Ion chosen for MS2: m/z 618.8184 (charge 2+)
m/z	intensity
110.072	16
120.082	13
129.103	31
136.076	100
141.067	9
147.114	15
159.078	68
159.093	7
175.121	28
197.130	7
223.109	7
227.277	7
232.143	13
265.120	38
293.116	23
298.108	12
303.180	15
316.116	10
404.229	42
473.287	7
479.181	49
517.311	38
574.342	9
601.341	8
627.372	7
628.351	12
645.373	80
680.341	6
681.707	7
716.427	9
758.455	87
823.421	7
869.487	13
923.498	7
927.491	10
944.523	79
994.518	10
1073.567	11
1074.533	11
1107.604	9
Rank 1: YEE[Carbamidomethyl]LQITAGR [0.90]
Mods: carbamidomethylation on E3; Calculated mass: 1235.6146 Da; Explained intensity: 68%; Bond coverage: 9 of 9; Measured neutral mass: 1235.622 Da; Residues whose order the peaks leave open: none
Peak labels: {"Imm-Y": 136.076, "y7+": 758.455, "y6+": 645.373, "y8+": 944.523, "b3+": 479.181, "y4+": 404.229, "a2+": 265.120, "y5+": 517.311, "y1+": 175.121, "b2+": 293.116, "y3+": 303.180, "y2+": 232.143, "y6-NH3+": 628.351, "y9+": 1073.567, "y8-NH3+": 927.491, "internal-EE[Carbamidomethyl]": 316.116}

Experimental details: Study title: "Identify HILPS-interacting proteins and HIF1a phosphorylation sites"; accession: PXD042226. Organism: Homo sapiens. Recorded for this sample: material: RNA pull-down eluate; treatment: bait: biotinylated sense HILPS RNA. The digestion used trypsin. Recorded with HCD fragmentation (instrument: Q Exactive).